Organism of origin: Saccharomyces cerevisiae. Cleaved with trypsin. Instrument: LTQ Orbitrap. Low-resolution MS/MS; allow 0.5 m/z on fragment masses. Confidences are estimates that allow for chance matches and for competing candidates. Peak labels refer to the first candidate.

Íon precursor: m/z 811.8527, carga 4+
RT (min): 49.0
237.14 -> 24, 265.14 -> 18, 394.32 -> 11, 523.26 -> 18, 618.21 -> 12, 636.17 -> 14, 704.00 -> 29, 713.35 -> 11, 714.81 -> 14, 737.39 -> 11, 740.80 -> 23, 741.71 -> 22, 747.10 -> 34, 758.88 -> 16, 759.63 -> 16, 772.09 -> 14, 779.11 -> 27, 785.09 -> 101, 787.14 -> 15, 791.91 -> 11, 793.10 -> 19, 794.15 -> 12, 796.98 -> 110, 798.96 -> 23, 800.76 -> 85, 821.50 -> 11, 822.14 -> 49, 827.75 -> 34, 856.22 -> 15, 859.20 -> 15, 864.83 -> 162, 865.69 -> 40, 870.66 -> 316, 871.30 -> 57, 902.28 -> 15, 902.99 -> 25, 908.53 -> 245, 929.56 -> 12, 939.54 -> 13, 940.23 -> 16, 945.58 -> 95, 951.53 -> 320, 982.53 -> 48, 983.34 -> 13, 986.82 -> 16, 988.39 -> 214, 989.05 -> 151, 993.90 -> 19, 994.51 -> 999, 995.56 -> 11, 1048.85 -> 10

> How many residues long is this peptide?
28 residues in total.

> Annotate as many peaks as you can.
* 237.14 = a2
* 704.00 = y19+++
* 785.09 = y21+++
* 800.76 = y15++
* 827.75 = y22+++
* 864.83 = y16++
* 870.66 = y23+++
* 908.53 = y24+++ or b15++
* 951.53 = y25+++
* 994.51 = y26+++

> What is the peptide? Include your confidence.
- TYEEIEQNEHNEEGNGQESAQDEATHKK, high

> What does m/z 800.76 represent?
The identity of the m/z 800.76 peak is y15++: the last 15 residues (GNGQESAQDEATHKK), charge 2+.

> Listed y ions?
y15, y16, y19, y21, y22, y23, y25 and y26.

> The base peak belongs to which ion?
The ion at m/z 994.51 is y26+++, corresponding to the last 26 residues (EEIEQNEHNEEGNGQESAQDEATHKK), charge 3+.